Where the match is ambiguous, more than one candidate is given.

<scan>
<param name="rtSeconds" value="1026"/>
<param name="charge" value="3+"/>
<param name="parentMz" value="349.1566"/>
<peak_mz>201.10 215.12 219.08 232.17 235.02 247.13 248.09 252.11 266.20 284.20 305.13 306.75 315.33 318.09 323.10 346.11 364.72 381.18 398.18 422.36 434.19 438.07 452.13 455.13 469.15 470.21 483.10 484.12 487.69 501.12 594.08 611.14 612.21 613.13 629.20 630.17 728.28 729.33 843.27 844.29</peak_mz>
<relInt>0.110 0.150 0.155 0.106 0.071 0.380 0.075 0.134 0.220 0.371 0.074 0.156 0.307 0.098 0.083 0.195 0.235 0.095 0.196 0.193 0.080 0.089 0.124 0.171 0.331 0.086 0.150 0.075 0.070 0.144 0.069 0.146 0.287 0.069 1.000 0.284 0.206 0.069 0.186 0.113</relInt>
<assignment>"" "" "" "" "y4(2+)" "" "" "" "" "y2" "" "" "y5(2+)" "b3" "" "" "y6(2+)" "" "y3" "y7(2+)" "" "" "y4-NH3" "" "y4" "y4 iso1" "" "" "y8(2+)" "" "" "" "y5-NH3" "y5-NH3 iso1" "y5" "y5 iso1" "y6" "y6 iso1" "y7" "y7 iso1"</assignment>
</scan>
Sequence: AMDVC[+57.0215]ANHK
Certainty: confident
Other possibilities: none
Chemical formula: C41H68N14O14S2; Calculated monoisotopic mass: 1044.4481 Da; Share of listed intensity explained: 60%; Cleavages seen: 7 of 8; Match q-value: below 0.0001; From protein: Uncharacterized protein YfmG (yfmG, O34722); Protein positions: 109-117; Taxon: Bacillus subtilis

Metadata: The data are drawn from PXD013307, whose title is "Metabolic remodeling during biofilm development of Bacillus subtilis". The material is from Bacillus subtilis subsp. subtilis NCIB 3610 = ATCC 6051 = DSM 10. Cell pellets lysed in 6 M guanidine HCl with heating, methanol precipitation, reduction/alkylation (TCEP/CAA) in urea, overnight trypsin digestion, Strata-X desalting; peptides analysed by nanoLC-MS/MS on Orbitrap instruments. Sample conditions: strain: NCIB 3610; material: pellicle biofilm cells; time: 28 h. Cleaved with trypsin. The method of fragmentation was HCD. Expect fragment mass errors of up to 0.5 m/z.